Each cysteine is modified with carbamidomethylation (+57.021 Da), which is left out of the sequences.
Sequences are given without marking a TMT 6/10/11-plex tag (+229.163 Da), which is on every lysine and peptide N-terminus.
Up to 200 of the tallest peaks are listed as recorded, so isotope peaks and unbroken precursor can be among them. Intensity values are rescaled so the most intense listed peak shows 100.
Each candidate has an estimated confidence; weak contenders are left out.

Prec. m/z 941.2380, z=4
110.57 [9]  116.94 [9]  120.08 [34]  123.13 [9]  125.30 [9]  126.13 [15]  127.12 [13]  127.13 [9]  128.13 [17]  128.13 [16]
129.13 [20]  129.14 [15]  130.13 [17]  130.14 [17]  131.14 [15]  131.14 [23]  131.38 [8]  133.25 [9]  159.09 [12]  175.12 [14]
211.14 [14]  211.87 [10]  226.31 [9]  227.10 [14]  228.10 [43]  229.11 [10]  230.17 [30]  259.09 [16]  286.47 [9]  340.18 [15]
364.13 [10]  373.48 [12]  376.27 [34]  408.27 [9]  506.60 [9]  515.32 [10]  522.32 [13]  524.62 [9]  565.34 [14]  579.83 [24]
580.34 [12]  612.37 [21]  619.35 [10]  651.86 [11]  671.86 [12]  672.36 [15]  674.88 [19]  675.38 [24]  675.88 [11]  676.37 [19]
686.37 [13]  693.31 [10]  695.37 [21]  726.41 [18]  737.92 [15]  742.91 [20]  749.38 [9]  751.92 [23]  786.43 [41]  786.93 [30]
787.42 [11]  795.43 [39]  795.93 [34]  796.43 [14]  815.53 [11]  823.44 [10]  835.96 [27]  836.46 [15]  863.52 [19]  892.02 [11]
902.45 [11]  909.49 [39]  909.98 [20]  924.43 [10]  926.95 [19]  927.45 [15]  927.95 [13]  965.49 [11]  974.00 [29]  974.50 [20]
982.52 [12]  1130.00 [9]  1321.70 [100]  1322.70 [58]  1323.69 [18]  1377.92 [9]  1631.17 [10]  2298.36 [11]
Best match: KLDLDN(deam)SGSLSVEEFM(ox)SLPELQQNPLVQR - firm
Modifications: deamidation on N6 and oxidation on M16
Elemental formula: C158[13C]8H271N39[15N]2O55S
Monoisotopic mass: 3760.9599 Da
Mass error: -9.8 ppm
Bond coverage: 15 of 28
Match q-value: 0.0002
Order taken from the database: K1-D3, L4-D5, S7-G8, V12-E13, F15-L18, P19-L21, L26-Q28
Fragment assignments: 175.12: y1 +R, 515.32: y4 +LVQ, 612.37: y5 +P, 726.41: y6 +N, 982.52: y8 +QQ, 1321.70: y11 +PEL, 815.53: b3 +KLD, 408.27: b3^2+, 522.32: b5^2+ +LD, 579.83: b6^2+ +N(deam), 651.86: b8^2+ +SG, 695.37: b9^2+ +S, 751.92: b10^2+ +L, 795.43: b11^2+ +S, 909.49: b13^2+ +VE, 974.00: b14^2+ +E, 686.37: b9-18^2+, 742.91: b10-18^2+, 786.43: b11-18^2+, 835.96: b12-18^2+, 965.49: b14-17^2+, 211.14: int. LP, 227.10: int. PE, 229.11: int. LD, 259.09: int. EE, 340.18: int. LPE, 120.08: immonium F, 230.17: intact tag, 126.13: tag reporter, 127.12: tag reporter, 127.13: tag reporter, 128.13: tag reporter, 128.13: tag reporter, 129.13: tag reporter, 129.14: tag reporter, 130.13: tag reporter, 130.14: tag reporter, 131.14: tag reporter, 131.14: tag reporter, 580.34: b6^2+ iso1, 786.93: b11-18^2+ iso1, 787.42: b11-18^2+ iso2, 795.93: b11^2+ iso1, 796.43: b11^2+ iso2, 836.46: b12-18^2+ iso1, 974.50: b14^2+ iso1, 1322.70: y11 iso1

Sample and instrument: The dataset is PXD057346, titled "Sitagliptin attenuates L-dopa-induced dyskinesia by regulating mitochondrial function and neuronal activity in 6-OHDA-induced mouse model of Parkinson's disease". Taxonomy: Mus musculus. Conditions of this sample: run type: fraction series; material: striatum; mixed conditions: vehicle + L-dopa and sitagliptin + L-dopa; fraction: fraction 05. The proteins were cleaved with trypsin. Fragmentation was carried out by HCD, with Orbitrap Exploris 240 as the instrument.